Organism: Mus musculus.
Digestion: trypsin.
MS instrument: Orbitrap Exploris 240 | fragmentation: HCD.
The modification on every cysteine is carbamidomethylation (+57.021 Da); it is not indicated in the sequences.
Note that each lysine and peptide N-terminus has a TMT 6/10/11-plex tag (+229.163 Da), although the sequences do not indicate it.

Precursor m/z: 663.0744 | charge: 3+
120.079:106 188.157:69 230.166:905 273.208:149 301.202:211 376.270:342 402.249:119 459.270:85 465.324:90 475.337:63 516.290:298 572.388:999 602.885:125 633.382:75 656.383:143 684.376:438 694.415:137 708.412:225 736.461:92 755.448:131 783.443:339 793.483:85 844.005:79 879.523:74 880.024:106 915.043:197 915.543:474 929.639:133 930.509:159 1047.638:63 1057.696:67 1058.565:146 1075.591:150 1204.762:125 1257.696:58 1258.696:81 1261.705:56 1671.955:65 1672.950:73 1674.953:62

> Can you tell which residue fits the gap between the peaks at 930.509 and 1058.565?
The gap is 128.056, which matches glutamine (Q), residue mass 128.059.

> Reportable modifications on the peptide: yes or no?
No.

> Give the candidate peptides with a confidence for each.
ATGGPAVFQKPVK, firm, 99%

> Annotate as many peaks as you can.
imm(F)	120.08
cleaved tag	230.17
a_1	273.21
b_1	301.20
y_1	376.27
b_2	402.25
b_3	459.27
y_4^2+	465.32
y_2	475.34
b_4	516.29
y_3	572.39
y_6^2+	602.89
int(FQK)	633.38
a_6	656.38
b_6	684.38
b_10^2+	708.41
y_9^2+	736.46
a_7	755.45
b_7	783.44
y_11^2+	793.48
y_12^2+	844.01
y_4	929.64
b_8	930.51
y_5	1057.70
b_9	1058.57
y_6	1204.76

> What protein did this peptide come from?
Serine/threonine-protein kinase BRSK2 (Brsk2, Q69Z98), residues 577 to 589.

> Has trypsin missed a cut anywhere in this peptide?
There are none.

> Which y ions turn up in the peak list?
y1, y2, y3, y4, y5, y6, y9, y11 and y12.